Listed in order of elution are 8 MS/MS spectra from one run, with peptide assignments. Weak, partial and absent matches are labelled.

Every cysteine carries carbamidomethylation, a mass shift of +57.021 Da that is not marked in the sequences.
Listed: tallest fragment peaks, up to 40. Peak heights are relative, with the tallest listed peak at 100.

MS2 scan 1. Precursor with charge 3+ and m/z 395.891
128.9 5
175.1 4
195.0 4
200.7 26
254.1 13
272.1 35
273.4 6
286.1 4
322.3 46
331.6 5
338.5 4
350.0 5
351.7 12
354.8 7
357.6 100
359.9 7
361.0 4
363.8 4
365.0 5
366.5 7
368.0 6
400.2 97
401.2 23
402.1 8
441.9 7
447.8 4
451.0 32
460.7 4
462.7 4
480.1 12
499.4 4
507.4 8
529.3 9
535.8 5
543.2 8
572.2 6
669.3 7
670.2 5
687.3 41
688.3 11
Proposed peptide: DGIKESGVPRK
Confidence: 0.99
Calculated monoisotopic mass: 1184.6513 Da
Intensity explained: 76%
Bond coverage: 6 of 10
Protein match: Uncharacterized oxidoreductase C26F1.07 (SPAC26F1.07, Q10494)
Fragment ions:
  200.7 y3++
  272.1 b5++
  286.1 b3
  322.3 y6++
  351.7 y10-H2O+++
  357.6 y10+++
  400.2 y3
  401.2 y3 M+1
  451.0 y8++
  499.4 y4
  507.4 y9++
  535.8 y10++
  543.2 b5
  669.3 b7-H2O
  687.3 b7
  688.3 b7 M+1

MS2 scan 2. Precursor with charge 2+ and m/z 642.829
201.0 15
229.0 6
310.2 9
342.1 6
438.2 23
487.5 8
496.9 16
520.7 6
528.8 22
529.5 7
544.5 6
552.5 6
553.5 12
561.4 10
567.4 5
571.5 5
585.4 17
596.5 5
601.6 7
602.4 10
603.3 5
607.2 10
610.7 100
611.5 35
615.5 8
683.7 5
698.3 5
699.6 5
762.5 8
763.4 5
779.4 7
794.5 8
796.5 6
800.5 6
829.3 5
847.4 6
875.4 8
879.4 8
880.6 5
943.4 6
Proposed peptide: DILM(+15.99)QTEKKY
Confidence: 0.99
Calculated monoisotopic mass: 1283.6431 Da
Intensity explained: 30%
Bond coverage: 7 of 9
Protein match: Small ribosomal subunit protein uS5 (rps2, O74892)
Fragment ions:
  201.0 a2
  229.0 b2
  310.2 y2
  342.1 b3
  438.2 y3
  528.8 y8++
  567.4 y4
  585.4 y9++
  779.4 y6-NH3
  796.5 y6
  829.3 b7-H2O
  847.4 b7
  943.4 y7

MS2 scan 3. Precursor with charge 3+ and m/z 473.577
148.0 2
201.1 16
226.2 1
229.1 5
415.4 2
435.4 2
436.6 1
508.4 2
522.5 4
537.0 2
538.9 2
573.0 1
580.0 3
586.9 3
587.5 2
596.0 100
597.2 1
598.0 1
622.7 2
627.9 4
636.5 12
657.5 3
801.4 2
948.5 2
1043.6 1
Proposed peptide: DINKPEDKAFIE
Confidence: 0.90
Calculated monoisotopic mass: 1417.7089 Da
Intensity explained: 82%
Bond coverage: 5 of 11
Protein match: Elongation factor 1-gamma (tef3, P40921)
Fragment ions:
  148.0 y1
  201.1 a2
  229.1 b2
  435.4 y11+++
  580.0 b10++
  586.9 y10-H2O++
  596.0 y10++
  636.5 b11++
  948.5 y8

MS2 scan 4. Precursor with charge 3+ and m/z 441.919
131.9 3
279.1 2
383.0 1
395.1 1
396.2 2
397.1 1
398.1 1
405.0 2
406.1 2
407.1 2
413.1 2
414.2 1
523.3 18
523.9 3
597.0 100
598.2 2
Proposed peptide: DIRRVYELFL
Confidence: 0.60
Runners-up: other, probability 0.40
Fragment ions:
  131.9 y1
  279.1 y2
  523.3 b8++ or b4-H2O
  597.0 b9++

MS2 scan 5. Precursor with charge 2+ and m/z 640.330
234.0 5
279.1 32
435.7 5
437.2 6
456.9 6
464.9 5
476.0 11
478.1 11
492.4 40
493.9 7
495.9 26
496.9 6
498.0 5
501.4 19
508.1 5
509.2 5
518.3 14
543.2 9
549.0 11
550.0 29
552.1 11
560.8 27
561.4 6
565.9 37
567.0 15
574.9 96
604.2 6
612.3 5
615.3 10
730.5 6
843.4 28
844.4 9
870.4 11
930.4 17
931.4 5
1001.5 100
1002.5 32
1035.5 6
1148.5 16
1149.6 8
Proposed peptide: DRTLEDLSAFI
Confidence: 0.99
Calculated monoisotopic mass: 1278.6456 Da
Intensity explained: 65%
Bond coverage: 6 of 10
Protein match: Putative protein disulfide-isomerase C1F5.02 (SPAC1F5.02, Q10057)
Fragment ions:
  279.1 y2
  437.2 y4
  492.4 b9-H2O++
  501.4 b9++
  565.9 b10-H2O++
  574.9 b10++
  615.3 b5
  730.5 b6
  843.4 b7
  844.4 b7 M+1
  930.4 b8
  931.4 b8 M+1
  1001.5 b9
  1002.5 b9 M+1
  1148.5 b10
  1149.6 b10 M+1

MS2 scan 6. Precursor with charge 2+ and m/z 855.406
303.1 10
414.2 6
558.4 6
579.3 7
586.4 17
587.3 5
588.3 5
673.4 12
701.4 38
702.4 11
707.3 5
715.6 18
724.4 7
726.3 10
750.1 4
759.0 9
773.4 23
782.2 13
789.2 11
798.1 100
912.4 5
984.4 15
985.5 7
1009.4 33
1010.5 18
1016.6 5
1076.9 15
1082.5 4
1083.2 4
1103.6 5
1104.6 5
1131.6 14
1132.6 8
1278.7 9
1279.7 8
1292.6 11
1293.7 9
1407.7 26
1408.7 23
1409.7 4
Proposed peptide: DTRSGALPWFFEHF
Confidence: 0.99
Calculated monoisotopic mass: 1708.7998 Da
Intensity explained: 68%
Bond coverage: 8 of 13
Protein match: Elongation factor 1-gamma (tef3, P40921)
Fragment ions:
  303.1 y2
  414.2 y3-H2O
  579.3 y4
  588.3 b6
  673.4 a7
  701.4 b7
  702.4 b7 M+1
  726.3 y5
  798.1 y13++
  912.4 y6
  984.4 b9
  985.5 b9 M+1
  1009.4 y7
  1010.5 y7 M+1
  1103.6 a10
  1104.6 y8-H2O
  1131.6 b10
  1132.6 b10 M+1
  1278.7 b11
  1279.7 b11 M+1
  1407.7 b12
  1408.7 b12 M+1

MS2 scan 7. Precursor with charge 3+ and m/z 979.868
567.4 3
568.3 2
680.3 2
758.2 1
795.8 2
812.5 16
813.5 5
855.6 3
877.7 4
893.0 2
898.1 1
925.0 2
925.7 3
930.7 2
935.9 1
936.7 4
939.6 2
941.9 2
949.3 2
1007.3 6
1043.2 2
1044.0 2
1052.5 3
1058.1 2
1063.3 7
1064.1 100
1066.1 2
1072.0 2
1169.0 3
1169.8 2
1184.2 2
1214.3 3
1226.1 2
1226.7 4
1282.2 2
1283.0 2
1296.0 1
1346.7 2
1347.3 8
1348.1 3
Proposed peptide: DEAIGSFVRAIGPEAMLRVLPLNLELN
Confidence: 0.90
Calculated monoisotopic mass: 2936.5794 Da
Intensity explained: 18%
Bond coverage: 6 of 26
Protein match: Putative ribosomal RNA-processing protein 12 (rrp12, Q9C0X8)
Fragment ions:
  812.5 y7
  813.5 y7 M+1
  1007.3 b19++
  1169.0 b22++
  1226.7 y22++
  1282.2 b24++
  1346.7 b25++

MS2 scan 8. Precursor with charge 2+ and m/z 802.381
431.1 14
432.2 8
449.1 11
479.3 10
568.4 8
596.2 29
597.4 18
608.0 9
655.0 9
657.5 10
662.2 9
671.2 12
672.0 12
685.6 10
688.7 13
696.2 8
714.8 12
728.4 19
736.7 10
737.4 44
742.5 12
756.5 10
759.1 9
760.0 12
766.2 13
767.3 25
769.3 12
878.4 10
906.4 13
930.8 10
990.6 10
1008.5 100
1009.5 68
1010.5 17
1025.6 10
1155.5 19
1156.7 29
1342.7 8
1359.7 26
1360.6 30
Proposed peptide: DVSFFPTDDTSFLL
Confidence: 0.90
Calculated monoisotopic mass: 1602.7454 Da
Intensity explained: 35%
Bond coverage: 3 of 13
Protein match: Uncharacterized transcriptional regulatory protein C3C7.04 (SPAC3C7.04, O14130)
Fragment ions:
  431.1 b4-H2O
  449.1 b4
  479.3 y4
  596.2 b5
  1008.5 y9
  1009.5 y9 M+1
  1155.5 y10

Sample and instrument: The sample was prepared from Schizosaccharomyces pombe OY26. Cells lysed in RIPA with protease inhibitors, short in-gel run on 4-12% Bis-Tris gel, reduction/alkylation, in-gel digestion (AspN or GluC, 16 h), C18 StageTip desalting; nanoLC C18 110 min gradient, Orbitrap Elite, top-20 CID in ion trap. The protease here was Asp-N. The instrument was LTQ Orbitrap Elite, and the fragmentation method was CID. The fragment scans are low resolution (about ±0.5 m/z).